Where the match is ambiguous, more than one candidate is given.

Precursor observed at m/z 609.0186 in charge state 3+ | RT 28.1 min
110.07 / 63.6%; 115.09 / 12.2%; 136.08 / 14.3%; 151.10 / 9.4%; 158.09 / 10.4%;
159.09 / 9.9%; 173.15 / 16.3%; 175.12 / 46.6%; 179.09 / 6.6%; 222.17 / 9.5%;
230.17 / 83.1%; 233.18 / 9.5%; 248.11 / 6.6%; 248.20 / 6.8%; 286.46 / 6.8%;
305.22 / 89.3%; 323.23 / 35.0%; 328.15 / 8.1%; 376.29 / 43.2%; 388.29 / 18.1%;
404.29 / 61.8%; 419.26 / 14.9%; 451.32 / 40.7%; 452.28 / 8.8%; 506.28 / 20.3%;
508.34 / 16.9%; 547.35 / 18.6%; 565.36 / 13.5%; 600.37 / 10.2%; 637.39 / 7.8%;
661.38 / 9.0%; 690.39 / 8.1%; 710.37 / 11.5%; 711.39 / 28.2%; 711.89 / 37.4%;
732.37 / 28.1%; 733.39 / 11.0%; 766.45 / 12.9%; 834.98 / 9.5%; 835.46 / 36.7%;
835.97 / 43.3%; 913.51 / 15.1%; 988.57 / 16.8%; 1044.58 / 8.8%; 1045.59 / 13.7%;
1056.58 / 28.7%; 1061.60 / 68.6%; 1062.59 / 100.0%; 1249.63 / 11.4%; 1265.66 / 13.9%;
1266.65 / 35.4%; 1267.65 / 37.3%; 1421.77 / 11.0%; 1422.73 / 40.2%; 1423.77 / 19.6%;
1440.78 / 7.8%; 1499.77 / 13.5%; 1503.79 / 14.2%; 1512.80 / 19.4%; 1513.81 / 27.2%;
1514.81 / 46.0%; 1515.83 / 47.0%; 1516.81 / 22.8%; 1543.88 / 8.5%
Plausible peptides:
#1 (tmtpro)-VPC(cam)K(tmtpro)PETVMR, 0.98
Modified residues: a TMTpro tag on the N-terminus, carbamidomethylation on C3 and a TMTpro tag on K4
Molecular formula: C67[13C]14H139N17[15N]4O21S2
Matched intensity: 26%
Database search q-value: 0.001
Source protein: Serine beta-lactamase-like protein LACTB, mitochondrial (Lactb, Q9EP89)
Position in protein: 150-159
Taxon: Mus musculus
Residues the ladder does not order: P2-C3, P5-E6, T7-M9
Interpreted peaks: 305.22 is tag ion, 404.29 is b1, 175.12 is y1, 376.29 is a1, 711.89 is y9^2+ isotope, 711.39 is y9^2+, 732.37 is y6, 506.28 is y4, 547.35 is b4^2+, 1421.77 is y9, 158.09 is y1-17, 661.38 is b3

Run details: Organism: Mus musculus. Experimental condition: material: medial prefrontal cortex. Protease: trypsin. Spectra from Orbitrap Fusion Lumos.